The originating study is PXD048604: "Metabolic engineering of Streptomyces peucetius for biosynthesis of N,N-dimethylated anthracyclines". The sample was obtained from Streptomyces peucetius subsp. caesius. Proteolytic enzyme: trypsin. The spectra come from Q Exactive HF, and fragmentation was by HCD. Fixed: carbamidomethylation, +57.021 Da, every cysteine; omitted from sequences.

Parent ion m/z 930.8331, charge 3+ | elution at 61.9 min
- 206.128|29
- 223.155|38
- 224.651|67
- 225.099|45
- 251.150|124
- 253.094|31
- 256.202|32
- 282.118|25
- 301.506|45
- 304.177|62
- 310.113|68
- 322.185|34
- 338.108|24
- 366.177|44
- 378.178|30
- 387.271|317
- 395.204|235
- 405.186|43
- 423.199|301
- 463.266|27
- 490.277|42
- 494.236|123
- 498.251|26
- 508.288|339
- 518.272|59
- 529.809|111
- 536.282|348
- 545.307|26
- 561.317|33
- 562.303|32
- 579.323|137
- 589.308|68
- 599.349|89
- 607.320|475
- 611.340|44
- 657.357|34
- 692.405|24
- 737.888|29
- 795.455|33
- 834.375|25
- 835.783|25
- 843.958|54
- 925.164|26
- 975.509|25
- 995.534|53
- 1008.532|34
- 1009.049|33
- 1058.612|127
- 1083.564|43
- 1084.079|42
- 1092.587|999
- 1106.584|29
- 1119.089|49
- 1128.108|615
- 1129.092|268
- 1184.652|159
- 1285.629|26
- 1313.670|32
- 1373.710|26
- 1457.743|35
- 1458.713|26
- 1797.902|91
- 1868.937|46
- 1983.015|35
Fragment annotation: 387.271 y3 +LVR; 599.349 y5 +PD; 1058.612 y9; 529.809 y9^2+; 1373.710 y12 +AED; 737.888 y13^2+ +T; 843.958 y15^2+ +LV; 1008.532 y18^2+ +TVE; 1092.587 y20^2+ +PA; 1128.108 y21^2+ +A; 1184.652 y22^2+ +L; 835.783 y23^3+ +H; 423.199 b4; 536.282 b5 +L; 607.320 b6 +A; 795.455 y7-17; 1457.743 y13-17; 1084.079 y20-17^2+; 1119.089 y21-18^2+; 405.186 b4-18; 518.272 b5-18; 589.308 b6-18; 395.204 a4; 508.288 a5; 579.323 a6; 925.164 p-17^3+; 223.155 int. HL-28; 225.099 int. DH-28; 251.150 int. HL; 253.094 int. DH; 310.113 int. GDH; 322.185 int. HLA; 366.177 int. DHL; 611.340 int. PATVEL
Candidates, best first:
1) LGDHLAPATVELVTAEDFVGRPDLVR (probable, 90%)
Modifications: none | Mass error: +2.2 ppm | Share of listed intensity explained: 79% | Neutral mass: 2789.477 Da